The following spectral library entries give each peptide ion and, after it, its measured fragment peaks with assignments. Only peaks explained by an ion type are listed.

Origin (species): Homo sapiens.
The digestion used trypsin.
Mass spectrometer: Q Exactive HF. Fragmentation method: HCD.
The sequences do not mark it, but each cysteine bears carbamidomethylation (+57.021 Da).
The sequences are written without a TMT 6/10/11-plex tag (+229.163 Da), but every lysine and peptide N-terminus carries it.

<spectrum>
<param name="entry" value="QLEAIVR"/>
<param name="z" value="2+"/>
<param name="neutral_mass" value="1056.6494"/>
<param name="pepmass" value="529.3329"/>
<mz>112.087 157.108 157.134 158.093 175.119 185.128 185.165 201.087 213.160 215.139 225.123 230.170 243.134 257.161 274.187 296.160 314.171 330.234 358.228 370.245 387.271 413.240 427.255 443.318 458.309 471.313 520.819 572.361 583.331 587.351 600.356 643.398 654.366 671.393 700.435 756.482 784.477 883.545</mz>
<intensity>8 3 3 20 90 6 4 4 5 3 2 44 8 17 8 2 17 16 32 4 4 2 3 3 32 21 2 7 2 6 72 13 4 100 17 8 27 4</intensity>
<annotation>"immonium R-NH3" "y_1-H2O" "AI-CO internal" "y_1-NH3" "y_1" "AI internal" "IV-CO internal" "EA internal" "IV internal" "LE-CO internal" "LE-H2O internal" "cleaved tag" "LE internal" "y_2-NH3" "y_2" "LEA-H2O internal" "LEA internal" "a_1" "b_1" "y_3-NH3" "y_3" "EAIV internal" "LEAI internal" "a_2" "y_4" "b_2" "precursor-NH3^2" "a_3" "b_3-NH3" "y_5" "b_3" "a_4" "b_4-NH3" "b_4" "y_6" "a_5" "b_5" "b_6"</annotation>
</spectrum>
Chance of being right: 99%

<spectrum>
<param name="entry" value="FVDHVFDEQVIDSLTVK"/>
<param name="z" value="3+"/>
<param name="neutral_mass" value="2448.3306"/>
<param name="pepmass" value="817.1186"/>
<mz>110.072 120.081 173.129 183.113 201.123 203.066 217.082 219.149 229.118 230.170 235.108 240.098 245.077 247.144 253.093 258.108 263.103 298.140 316.150 349.243 352.161 355.125 355.695 362.171 364.700 373.136 376.276 377.239 392.145 414.234 448.312 475.344 476.307 487.769 520.204 536.277 545.282 576.392 591.334 609.803 664.826 673.832 689.476 700.398 710.382 723.365 728.393 758.497 776.508 799.466 827.461 873.524 891.535 974.530 986.609 1004.619 1089.557 1103.687 1218.600</mz>
<intensity>44 9 3 3 2 2 3 2 3 30 4 5 6 2 2 4 8 4 3 2 2 2 3 3 83 5 46 9 5 29 2 24 9 9 3 3 45 33 100 21 2 17 10 10 4 2 65 2 17 5 22 2 16 5 2 11 6 3 3</intensity>
<annotation>"immonium H" "immonium F" "SL-CO internal" "SL-H2O internal" "SL internal" "DS internal" "DE-CO internal" "VF-CO internal" "ID internal" "cleaved tag" "FD-CO internal" "EQ-H2O internal" "DE internal" "VF internal" "DH internal" "EQ internal" "FD internal" "IDS-H2O internal" "IDS internal" "a_1" "VDH internal" "DEQ-H2O internal" "b_4-H2O^2" "VFD internal" "b_4^2" "DEQ internal" "y_1" "b_1" "FDE internal" "b_5^2" "a_2" "y_2" "b_2" "b_6^2" "FDEQ internal" "b_7-H2O^2" "b_7^2" "y_3" "b_3" "b_8^2" "b_9-H2O^2" "b_9^2" "y_4" "a_4" "b_4-H2O" "b_10^2" "b_4" "y_5-H2O" "y_5" "a_5" "b_5" "y_6-H2O" "y_6" "b_6" "y_7-H2O" "y_7" "b_7" "y_8" "b_8"</annotation>
</spectrum>
Chance of being right: 99%

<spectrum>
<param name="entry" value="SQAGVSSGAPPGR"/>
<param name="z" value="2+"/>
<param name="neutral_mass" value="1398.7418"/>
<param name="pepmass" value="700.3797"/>
<mz>112.087 158.092 175.119 215.114 230.170 232.140 289.207 312.166 317.202 329.193 409.219 417.264 426.245 445.260 516.298 554.305 573.320 644.393 672.388 728.372 742.391 759.418 828.440 884.458 903.473 946.517 955.495 956.496 974.512 1083.550</mz>
<intensity>7 14 20 4 100 34 5 10 15 5 22 4 12 11 6 5 16 4 8 3 4 4 4 7 14 10 5 7 7 4</intensity>
<annotation>"immonium R-NH3" "y_1-NH3" "y_1" "y_2-NH3" "cleaved tag" "y_2" "a_1" "y_3-NH3" "b_1" "y_3" "y_4-NH3" "a_2" "y_4" "b_2" "b_3" "y_6" "b_4" "a_5" "b_5" "y_8" "b_6-NH3" "b_6" "b_7-H2O" "y_10" "b_8" "a_9" "y_11" "b_9-H2O" "b_9" "y_12"</annotation>
</spectrum>
Chance of being right: 99%